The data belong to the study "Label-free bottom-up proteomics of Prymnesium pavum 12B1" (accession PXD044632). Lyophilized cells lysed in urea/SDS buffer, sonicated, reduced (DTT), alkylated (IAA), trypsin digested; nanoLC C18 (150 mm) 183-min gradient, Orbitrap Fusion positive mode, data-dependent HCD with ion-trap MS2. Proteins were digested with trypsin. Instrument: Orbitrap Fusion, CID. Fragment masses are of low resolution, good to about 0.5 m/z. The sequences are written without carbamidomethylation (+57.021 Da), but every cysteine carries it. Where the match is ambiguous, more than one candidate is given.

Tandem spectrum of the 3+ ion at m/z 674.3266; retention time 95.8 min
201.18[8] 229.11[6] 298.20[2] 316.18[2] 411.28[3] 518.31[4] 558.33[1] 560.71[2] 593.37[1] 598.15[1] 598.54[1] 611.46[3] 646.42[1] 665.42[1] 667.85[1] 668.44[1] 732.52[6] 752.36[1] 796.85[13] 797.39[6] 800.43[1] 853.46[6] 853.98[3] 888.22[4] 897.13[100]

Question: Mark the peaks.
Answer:
* 518.31 = y4
* 560.71 = y9^2+
* 611.46 = y10^2+ +T
* 732.52 = y12^2+ +EL
* 796.85 = y13^2+ +E
* 853.46 = y14^2+ +L
* 897.13 = y15^2+ +S
* 229.11 = b2 +DI
* 316.18 = b3 +S
* 558.33 = b5 +LE
* 800.43 = b7 +EL
* 411.28 = b4-H2O
* 201.18 = a2

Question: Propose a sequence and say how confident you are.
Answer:
#1 DISLEELTMEDKVDEVR	99%

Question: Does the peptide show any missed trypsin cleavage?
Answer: The number of missed sites is 1: after K12.